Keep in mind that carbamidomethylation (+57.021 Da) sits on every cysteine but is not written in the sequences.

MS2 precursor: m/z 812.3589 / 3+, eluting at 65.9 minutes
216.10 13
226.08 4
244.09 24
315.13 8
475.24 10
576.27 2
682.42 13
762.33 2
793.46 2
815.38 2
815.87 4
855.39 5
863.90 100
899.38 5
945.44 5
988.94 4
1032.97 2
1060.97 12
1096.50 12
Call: NEAGSSYPPYNVEKHGDDHYR
Estimated confidence: 0.90
Not ruled out: none found
Modified residues: none
Chemical formula: C105H147N31O37
Calculated monoisotopic mass: 2434.0574 Da
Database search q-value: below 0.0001
Taxon: Pseudomonas putida
Precursor neutral mass: 2434.055 Da
Order taken from the database: N1-E2, G4-S5, P9-K14, G16-D18, H19-R21
Peak assignments:
216.10 a2
226.08 b2-H2O
244.09 b2
315.13 b3
475.24 y3
762.33 y6
815.38 y13²⁺
855.39 y14-NH3²⁺
863.90 y14²⁺
899.38 y7
945.44 y15²⁺
988.94 y16²⁺
1060.97 y18²⁺
1096.50 y19²⁺

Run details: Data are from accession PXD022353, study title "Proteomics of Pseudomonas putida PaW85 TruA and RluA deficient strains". This one is from Pseudomonas putida KT2440. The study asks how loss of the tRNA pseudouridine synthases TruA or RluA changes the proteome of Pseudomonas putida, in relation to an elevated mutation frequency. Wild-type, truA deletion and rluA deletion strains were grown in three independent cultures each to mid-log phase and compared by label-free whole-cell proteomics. Sample conditions: strain: PaW85 (KT2440 isogenic); material: whole cells; genotype: wild type; medium: M9 glucose + casamino acids; time: mid-log phase. The protease here was trypsin. Acquired on LTQ Orbitrap XL.